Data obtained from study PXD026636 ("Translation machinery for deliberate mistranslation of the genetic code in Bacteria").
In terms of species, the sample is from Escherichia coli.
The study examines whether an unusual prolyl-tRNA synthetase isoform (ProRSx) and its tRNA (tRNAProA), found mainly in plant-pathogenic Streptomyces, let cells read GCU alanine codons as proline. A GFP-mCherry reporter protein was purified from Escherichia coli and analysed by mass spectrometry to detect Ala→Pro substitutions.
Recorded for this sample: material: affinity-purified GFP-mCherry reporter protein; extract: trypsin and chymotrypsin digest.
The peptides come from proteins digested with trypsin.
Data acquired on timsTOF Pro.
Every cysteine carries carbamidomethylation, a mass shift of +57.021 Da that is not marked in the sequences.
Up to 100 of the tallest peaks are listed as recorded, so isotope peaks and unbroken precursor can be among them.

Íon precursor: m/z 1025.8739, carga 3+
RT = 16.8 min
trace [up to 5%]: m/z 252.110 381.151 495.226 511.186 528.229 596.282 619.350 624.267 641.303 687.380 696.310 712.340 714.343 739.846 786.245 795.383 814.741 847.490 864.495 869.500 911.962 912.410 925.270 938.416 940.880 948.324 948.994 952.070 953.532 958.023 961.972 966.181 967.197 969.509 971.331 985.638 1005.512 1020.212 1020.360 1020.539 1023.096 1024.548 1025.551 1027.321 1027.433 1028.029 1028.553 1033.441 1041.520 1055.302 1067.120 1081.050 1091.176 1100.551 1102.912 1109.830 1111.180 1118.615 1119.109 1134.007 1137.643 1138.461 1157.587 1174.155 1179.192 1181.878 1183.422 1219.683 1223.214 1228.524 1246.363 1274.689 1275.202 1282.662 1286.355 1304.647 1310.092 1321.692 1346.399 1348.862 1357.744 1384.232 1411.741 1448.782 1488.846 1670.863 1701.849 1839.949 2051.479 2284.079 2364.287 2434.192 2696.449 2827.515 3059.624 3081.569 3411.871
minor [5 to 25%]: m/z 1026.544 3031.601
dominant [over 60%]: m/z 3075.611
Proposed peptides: unidentified
Measured neutral mass: 3074.600 Da